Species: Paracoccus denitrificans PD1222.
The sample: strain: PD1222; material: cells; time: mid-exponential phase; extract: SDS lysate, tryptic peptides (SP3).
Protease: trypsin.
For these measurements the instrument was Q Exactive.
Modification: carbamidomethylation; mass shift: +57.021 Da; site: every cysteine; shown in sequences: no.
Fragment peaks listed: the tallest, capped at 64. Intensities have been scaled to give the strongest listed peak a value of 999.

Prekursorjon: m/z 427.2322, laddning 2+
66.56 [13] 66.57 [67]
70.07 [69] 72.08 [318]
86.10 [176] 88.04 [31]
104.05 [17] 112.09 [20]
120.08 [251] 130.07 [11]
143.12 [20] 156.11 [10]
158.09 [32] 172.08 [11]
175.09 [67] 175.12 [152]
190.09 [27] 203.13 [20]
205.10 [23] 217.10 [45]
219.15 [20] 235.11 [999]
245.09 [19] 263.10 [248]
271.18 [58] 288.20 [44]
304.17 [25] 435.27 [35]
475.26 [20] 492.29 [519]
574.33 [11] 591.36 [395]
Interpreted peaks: y1 at 175.12; y2 at 288.20; y3 at 435.27; y4 at 492.29; y5 at 591.36; b2 at 263.10; y1-NH3 at 158.09; y2-NH3 at 271.18; y4-NH3 at 475.26; y5-NH3 at 574.33; b2-H2O at 245.09; a1 at 88.04; a2 at 235.11; int GF at 205.10; int FVG at 304.17; immonium V at 72.08; immonium L/I at 86.10; immonium R-NH3 at 112.09; immonium F at 120.08
Possible sequences:
- DFVGFLR (confidence 99%)
Mods: none | Mass error: +0.5 ppm | Explained intensity: 89% | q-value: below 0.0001 | Species: Paracoccus denitrificans | Measured neutral mass: 852.450 Da | Order not fixed by the main ion series: D1-F2